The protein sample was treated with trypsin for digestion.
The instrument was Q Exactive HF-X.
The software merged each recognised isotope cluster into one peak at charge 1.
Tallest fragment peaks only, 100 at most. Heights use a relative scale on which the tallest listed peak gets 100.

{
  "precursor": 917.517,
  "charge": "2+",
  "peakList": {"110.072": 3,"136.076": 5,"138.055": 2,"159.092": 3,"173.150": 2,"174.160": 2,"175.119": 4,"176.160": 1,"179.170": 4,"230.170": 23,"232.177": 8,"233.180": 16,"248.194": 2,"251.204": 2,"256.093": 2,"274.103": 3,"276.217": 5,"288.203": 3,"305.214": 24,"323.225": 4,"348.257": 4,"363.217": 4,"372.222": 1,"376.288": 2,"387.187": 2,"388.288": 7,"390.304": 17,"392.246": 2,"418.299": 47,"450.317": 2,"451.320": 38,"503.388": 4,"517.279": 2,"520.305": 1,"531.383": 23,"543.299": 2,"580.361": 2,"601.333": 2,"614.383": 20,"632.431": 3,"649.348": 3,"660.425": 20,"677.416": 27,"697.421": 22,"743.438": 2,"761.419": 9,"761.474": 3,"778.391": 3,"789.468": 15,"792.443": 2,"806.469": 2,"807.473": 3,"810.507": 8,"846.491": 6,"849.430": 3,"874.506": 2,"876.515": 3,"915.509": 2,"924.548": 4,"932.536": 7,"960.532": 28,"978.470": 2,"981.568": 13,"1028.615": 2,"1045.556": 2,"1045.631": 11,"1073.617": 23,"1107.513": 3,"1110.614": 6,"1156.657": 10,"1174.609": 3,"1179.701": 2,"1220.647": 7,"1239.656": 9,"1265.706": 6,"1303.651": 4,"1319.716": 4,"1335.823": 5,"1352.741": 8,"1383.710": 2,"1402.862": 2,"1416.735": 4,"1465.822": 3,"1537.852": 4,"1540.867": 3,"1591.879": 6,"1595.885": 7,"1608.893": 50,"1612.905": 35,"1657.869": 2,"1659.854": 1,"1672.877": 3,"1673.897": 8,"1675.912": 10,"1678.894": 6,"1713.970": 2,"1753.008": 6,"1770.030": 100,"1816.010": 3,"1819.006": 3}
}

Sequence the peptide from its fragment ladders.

The precursor has m/z 917.517 and charge 2+, which gives a neutral mass of 1833.019 Da.

Reading from the C-terminal end, the y series starts at water plus a proton (19.018):
y1 451.320: +432.302 = K(+304.21)
y2 614.383: +163.063 = Y
y3 761.419: +147.036 = M(+15.99)
y4 874.506: +113.087 = L/I
y ion 1174.609: +300.103 = a gap that fits H + Y, or N + W (order open)
y ion 1303.651: +129.042 = E
y ion 1416.735: +113.084 = L/I
What remains between the final y ion and the whole peptide (MH+)? 417.29 = L/I with the terminal +304.21

b ions in order from the N-terminus, measured from a proton (1.007):
b1 418.299: +417.292 = L/I with the terminal +304.21
b2 531.383: +113.084 = L/I
b3 660.425: +129.042 = E
b4 789.468: +129.043 = E
b5 846.491: +57.023 = G
b6 960.532: +114.041 = N
b7 1073.617: +113.085 = L/I
b8 1220.647: +147.030 = M(+15.99)
b9 1383.710: +163.063 = Y
From the final b ion to the full peptide (MH+, water subtracted): 432.31 = K(+304.21)

The assignment is [TMTpro]-LIEEGNIM[Oxidation]YK[TMTpro], and calculation gives its mass as 1833.020 Da. These steps cannot tell L from I.

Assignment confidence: very high, 99%
Marked peaks:
451.320,y1
614.383,y2
761.419,y3
874.506,y4
1174.609,y7
1303.651,y8
1416.735,y9
418.299,b1
531.383,b2
660.425,b3
789.468,b4
846.491,b5
960.532,b6
1073.617,b7
1220.647,b8
1383.710,b9
697.421,y3-CH4SO
810.507,y4-CH4SO
924.548,y5-CH4SO
981.568,y6-CH4SO
1110.614,y7-CH4SO
1239.656,y8-CH4SO
1352.741,y9-CH4SO
1156.657,b8-CH4SO
1319.716,b9-CH4SO
390.304,a1
503.388,a2
632.431,a3
761.474,a4
932.536,a6
136.076,immonium Y
305.214,whole tag